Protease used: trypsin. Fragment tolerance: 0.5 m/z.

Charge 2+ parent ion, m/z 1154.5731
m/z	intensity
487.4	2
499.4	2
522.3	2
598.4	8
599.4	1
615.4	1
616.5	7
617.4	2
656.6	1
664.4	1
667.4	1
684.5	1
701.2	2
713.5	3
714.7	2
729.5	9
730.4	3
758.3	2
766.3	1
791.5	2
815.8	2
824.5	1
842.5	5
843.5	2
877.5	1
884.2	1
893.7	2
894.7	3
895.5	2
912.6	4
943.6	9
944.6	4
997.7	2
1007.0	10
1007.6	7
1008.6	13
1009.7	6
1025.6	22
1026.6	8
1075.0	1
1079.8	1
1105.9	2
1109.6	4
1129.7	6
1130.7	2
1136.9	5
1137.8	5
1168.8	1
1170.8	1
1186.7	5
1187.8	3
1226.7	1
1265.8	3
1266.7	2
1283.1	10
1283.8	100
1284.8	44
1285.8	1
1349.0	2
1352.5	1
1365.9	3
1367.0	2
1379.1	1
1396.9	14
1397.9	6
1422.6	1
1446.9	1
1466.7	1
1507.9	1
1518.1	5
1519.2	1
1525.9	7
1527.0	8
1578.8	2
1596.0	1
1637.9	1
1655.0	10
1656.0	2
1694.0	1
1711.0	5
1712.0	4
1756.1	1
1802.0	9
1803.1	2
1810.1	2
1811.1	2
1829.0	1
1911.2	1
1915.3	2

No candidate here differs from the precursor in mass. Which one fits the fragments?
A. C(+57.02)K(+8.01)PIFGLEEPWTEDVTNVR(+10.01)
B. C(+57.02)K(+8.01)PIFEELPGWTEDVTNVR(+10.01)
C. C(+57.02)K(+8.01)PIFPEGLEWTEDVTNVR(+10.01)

B

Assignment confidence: 99%
Marked peaks: 598.4 = y5 | 599.4 = y5 isotope | 713.5 = y6 | 842.5 = y7 | 843.5 = y7 isotope | 894.7 = b7-H2O | 912.6 = b7 | 943.6 = y8 | 944.6 = y8 isotope | 1007.0 = y17++ | 1007.6 = b8-H2O | 1008.6 = b8-NH3 | 1009.7 = b8-NH3 isotope | 1025.6 = b8 | 1026.6 = b8 isotope | 1129.7 = y9 | 1130.7 = y9 isotope | 1186.7 = y10 | 1187.8 = y10 isotope | 1265.8 = y11-H2O | 1283.8 = y11 | 1284.8 = y11 isotope | 1365.9 = b11 | 1367.0 = b11 isotope | 1396.9 = y12 | 1397.9 = y12 isotope | 1525.9 = y13 | 1527.0 = y13 isotope | 1655.0 = y14 | 1656.0 = y14 isotope | 1711.0 = b14 | 1712.0 = b14 isotope | 1802.0 = y15 | 1803.1 = y15 isotope